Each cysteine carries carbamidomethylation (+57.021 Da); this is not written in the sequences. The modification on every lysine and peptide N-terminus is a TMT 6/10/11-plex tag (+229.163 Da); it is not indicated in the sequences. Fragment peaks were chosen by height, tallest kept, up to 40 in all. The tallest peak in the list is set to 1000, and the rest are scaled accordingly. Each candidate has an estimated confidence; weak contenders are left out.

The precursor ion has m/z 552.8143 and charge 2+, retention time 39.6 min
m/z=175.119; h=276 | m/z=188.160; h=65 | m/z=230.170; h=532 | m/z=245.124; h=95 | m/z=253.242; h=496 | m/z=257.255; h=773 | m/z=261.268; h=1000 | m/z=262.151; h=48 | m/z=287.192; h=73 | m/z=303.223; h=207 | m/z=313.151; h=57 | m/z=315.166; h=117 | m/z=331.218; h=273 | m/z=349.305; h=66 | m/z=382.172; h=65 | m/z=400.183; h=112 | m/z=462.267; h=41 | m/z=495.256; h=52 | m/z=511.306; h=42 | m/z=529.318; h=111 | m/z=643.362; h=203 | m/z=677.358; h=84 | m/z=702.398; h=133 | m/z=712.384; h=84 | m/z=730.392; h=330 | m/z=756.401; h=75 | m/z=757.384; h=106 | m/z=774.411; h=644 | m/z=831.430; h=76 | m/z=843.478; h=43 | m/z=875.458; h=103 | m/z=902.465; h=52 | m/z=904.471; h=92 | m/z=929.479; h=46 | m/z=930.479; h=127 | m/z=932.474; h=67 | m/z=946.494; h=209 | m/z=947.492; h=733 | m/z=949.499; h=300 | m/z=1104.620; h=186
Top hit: TPTNSISR - 0.99
Chemical formula: C43[13C]4H82N13[15N]O16
Calculated mass: 1103.6138 Da
Bonds covered: 7 of 7
Protein: Transglutaminase 1 (MGAL_10B017019, A0A8B6CK43)
Neutral mass: 1103.614 Da
Stretches of unproven order: none
Labelled peaks: {"774.41": "y7+", "230.17": "tag ion", "730.39": "b5+", "175.12": "y1+", "331.22": "b1+", "303.22": "a1+", "643.36": "b4+", "1104.62": "precursor+", "702.40": "a5+", "315.17": "internal NSI", "400.18": "internal PTNS", "529.32": "b3+", "757.38": "y7-NH3+", "245.12": "y2-NH3+", "677.36": "y6+", "712.38": "b5-H2O+", "756.40": "y7-H2O+", "313.15": "internal PTN", "262.15": "y2+", "843.48": "b6+", "511.31": "b3-H2O+", "462.27": "y4+"}

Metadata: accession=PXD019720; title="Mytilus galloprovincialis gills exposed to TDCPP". The sample was prepared from Mytilus galloprovincialis. Conditions of this sample: run type: fraction series; material: gills; mixed conditions: control, solvent control (acetone) and TDCPP 10 µg/L at 7 and 28 days; extract: high pH reversed-phase peptide fraction; fraction: fraction 4. Peptides were produced with trypsin as the protease. MS used: LTQ Orbitrap Elite.